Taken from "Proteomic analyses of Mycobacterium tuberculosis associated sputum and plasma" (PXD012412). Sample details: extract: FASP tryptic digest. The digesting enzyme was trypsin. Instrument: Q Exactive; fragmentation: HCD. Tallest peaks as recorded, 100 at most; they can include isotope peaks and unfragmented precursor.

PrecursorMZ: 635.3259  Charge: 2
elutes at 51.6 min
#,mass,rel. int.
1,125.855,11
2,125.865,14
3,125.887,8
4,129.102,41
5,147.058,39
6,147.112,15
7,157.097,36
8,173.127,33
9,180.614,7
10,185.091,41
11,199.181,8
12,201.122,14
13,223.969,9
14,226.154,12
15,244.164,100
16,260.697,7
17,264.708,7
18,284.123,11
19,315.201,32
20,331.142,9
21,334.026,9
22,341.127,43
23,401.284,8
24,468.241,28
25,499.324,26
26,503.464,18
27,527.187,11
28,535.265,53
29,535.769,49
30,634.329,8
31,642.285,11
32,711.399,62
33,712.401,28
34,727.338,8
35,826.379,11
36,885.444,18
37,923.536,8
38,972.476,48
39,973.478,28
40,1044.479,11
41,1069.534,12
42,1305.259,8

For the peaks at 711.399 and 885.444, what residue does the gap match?
Measured gap 174.045 versus residue mass 174.046: a match to cysteine (C) with propionamide.

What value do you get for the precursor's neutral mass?
1268.637 Da, from (m/z − 1.00728) × 2.

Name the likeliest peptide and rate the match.
LSPSC(+71.04)PDALAPK - 0.90

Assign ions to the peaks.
[(129.102, "y1-H2O"), (147.112, "y1"), (157.097, "SP-CO internal"), (173.127, "a2"), (185.091, "SP internal"), (201.122, "b2"), (226.154, "y2-H2O"), (244.164, "y2"), (284.123, "PDA internal"), (315.201, "y3"), (468.241, "PDALA internal"), (499.324, "y5"), (535.265, "y10++"), (535.769, "y10++ 13C"), (711.399, "y7"), (712.401, "y7 13C"), (885.444, "y8"), (972.476, "y9"), (973.478, "y9 13C"), (1069.534, "y10")]

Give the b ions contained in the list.
b2.

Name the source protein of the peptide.
Mucin-5AC (MUC5AC, P98088, Homo sapiens), residues 1067 to 1078 (shared; other genes: 1).

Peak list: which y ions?
y1, y2, y3, y5, y7, y8, y9 and y10.